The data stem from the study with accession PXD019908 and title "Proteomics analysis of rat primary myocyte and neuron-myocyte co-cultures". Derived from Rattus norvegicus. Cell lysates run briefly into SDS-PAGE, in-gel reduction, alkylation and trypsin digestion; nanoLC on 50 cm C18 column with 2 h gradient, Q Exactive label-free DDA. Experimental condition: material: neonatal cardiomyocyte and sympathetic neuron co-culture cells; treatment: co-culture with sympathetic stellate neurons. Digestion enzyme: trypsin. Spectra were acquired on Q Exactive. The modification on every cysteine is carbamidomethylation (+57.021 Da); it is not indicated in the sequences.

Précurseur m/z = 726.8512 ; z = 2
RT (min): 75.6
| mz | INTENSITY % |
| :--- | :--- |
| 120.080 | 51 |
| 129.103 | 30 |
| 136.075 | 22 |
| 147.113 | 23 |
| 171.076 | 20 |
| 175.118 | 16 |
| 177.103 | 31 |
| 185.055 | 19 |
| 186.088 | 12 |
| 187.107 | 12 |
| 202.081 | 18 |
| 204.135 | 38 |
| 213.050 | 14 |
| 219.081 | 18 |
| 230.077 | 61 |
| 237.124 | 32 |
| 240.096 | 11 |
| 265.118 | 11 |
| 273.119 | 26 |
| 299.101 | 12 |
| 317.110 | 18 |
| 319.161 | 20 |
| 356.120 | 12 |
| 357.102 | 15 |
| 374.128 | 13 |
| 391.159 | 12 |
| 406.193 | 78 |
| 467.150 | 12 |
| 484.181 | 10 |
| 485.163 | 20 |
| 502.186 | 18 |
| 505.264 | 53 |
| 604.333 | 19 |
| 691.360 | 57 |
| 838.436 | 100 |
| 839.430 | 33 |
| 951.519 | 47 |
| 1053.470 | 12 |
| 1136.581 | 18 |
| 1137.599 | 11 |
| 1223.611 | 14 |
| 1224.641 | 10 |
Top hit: DNSGQIFSVVSN(deam)GK, firm
Theoretical neutral mass: 1451.6892 Da
Precursor error: -1.0 ppm
Explained intensity: 75%
Protein: Thrombospondin-1 (Thbs1, A0A0G2JV24)
Residues: 111-124
Taxon: Rattus norvegicus
Residues whose order the peaks leave open: D1-N2
Marked peaks: 120.080 = imm F, 129.103 = y1-H2O+, 147.113 = y1+, 186.088 = GQ internal, 187.107 = y2-NH3+, 202.081 = a2+, 204.135 = y2+, 213.050 = b2-NH3+, 230.077 = b2+, 273.119 = SGQ internal, 299.101 = b3-H2O+, 317.110 = b3+, 319.161 = y3+, 356.120 = b4-H2O+, 357.102 = b4-NH3+, 374.128 = b4+, 406.193 = y4+, 484.181 = b5-H2O+, 485.163 = b5-NH3+, 502.186 = b5+, 505.264 = y5+, 604.333 = y6+, 691.360 = y7+, 838.436 = y8+, 951.519 = y9+, 1136.581 = y11+, 1223.611 = y12+